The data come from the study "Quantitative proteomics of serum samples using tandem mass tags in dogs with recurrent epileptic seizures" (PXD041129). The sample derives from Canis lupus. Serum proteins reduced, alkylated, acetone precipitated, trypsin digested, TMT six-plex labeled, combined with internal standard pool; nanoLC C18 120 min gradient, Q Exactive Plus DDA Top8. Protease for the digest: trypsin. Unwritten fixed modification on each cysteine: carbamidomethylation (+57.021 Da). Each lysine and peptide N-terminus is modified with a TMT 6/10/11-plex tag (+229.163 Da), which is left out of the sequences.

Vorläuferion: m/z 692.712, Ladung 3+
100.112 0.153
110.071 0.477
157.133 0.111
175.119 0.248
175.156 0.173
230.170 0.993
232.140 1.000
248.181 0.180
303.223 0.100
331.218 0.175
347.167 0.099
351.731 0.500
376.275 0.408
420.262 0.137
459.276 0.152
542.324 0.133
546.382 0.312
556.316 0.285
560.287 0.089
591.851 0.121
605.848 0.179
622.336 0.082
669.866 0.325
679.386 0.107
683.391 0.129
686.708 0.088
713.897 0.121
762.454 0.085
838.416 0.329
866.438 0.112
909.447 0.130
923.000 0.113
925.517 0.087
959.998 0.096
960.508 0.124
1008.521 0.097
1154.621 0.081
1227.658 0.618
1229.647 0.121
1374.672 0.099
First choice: KDHSGQVFSVVSN(deam)GR (99%)
Mods: deamidation on N13
Monoisotopic mass: 2075.1165 Da
Matched intensity: 51%
Cleavages seen: 8 of 14
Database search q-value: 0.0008
Measured neutral mass: 2075.114 Da
Residues the ladder does not order: K1-D2, S4-Q6, S9-S12
Fragment annotation:
* 110.071 = imm. H
* 175.119 = y1
* 230.170 = whole tag
* 232.140 = y2
* 347.167 = y3
* 351.731 = b2²⁺
* 420.262 = b3²⁺
* 556.316 = b6²⁺
* 605.848 = b7²⁺
* 679.386 = b8²⁺
* 686.708 = p-H2O³⁺
* 713.897 = b9-H2O²⁺
* 866.438 = y8
* 923.000 = b13²⁺
* 1374.672 = y13